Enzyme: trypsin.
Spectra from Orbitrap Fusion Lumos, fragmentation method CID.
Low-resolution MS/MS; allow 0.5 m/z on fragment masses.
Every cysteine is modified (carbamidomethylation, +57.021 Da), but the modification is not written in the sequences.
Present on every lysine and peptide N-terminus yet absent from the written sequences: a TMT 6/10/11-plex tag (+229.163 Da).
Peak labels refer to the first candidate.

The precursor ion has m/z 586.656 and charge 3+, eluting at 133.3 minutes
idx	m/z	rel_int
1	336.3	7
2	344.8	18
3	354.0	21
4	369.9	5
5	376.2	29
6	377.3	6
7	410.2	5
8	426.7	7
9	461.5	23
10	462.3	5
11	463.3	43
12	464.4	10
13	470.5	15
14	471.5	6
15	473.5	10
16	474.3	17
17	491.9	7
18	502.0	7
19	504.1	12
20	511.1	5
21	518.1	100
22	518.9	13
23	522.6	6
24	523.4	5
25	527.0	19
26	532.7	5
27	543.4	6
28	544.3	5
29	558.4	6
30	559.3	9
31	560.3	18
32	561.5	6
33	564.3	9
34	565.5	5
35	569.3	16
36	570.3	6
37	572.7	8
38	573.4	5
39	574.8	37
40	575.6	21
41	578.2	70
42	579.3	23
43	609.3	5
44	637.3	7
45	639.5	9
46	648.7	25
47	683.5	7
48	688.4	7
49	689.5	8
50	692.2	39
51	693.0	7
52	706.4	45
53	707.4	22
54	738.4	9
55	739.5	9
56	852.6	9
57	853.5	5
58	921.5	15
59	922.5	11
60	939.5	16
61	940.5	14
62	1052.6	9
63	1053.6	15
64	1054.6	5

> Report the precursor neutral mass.
1756.946 Da, obtained as 3 × (m/z − 1.00728).

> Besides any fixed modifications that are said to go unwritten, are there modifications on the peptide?
Yes. The peptide carries the following: oxidation on M2.

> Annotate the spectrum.
354.0: y4 2+
376.2: y1
410.2: y5 2+
426.7: b6 2+
461.5: b7-H2O 2+
463.3: y2
464.4: y2 isotope
470.5: b7 2+
518.1: b8-H2O 2+
527.0: b8 2+
560.3: y3-H2O
578.2: y3
579.3: y3 isotope
637.3: b3
639.5: b10-H2O 2+
688.4: y4-H2O
689.5: y4-NH3
692.2: b11 2+
706.4: y4
707.4: y4 isotope
738.4: b4
852.6: b6
853.5: b6 isotope
921.5: b7-H2O
922.5: b7-H2O isotope
939.5: b7
1052.6: b8

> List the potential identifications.
FM[+15.9949]ITGGSLQDSK
Certainty: near certain, 99%

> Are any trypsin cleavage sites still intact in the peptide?
There are none.